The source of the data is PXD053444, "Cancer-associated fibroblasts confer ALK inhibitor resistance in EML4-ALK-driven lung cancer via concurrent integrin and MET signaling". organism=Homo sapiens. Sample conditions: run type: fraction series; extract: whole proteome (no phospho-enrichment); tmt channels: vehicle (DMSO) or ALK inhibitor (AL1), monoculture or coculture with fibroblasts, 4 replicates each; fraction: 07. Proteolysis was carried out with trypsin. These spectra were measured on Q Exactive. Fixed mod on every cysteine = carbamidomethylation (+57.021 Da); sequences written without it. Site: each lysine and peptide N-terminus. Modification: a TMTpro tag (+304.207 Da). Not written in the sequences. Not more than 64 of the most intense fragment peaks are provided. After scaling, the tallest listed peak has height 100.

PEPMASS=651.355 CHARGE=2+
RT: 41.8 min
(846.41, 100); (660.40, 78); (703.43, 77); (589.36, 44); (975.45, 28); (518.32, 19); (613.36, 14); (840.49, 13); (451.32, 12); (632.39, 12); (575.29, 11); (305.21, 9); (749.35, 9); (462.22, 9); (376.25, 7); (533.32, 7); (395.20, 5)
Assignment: VEVAHISGGE, very likely
Mods: only the fixed ones
Calculated monoisotopic mass: 1300.6948 Da
Share of listed intensity explained: 29%
Protein match: Zinc finger and BTB domain-containing protein 11 (ZBTB11, O95625)
Precursor neutral mass: 1300.695 Da
Order taken from the database: V1-E2, I6-E10
Annotated peaks:
| m/z | ion |
|---|---|
| 305.21 | tag ion |
| 395.20 | internal HISG |
| 462.22 | y5 |
| 533.32 | b2 |
| 632.39 | b3 |
| 703.43 | b4 |
| 840.49 | b5 |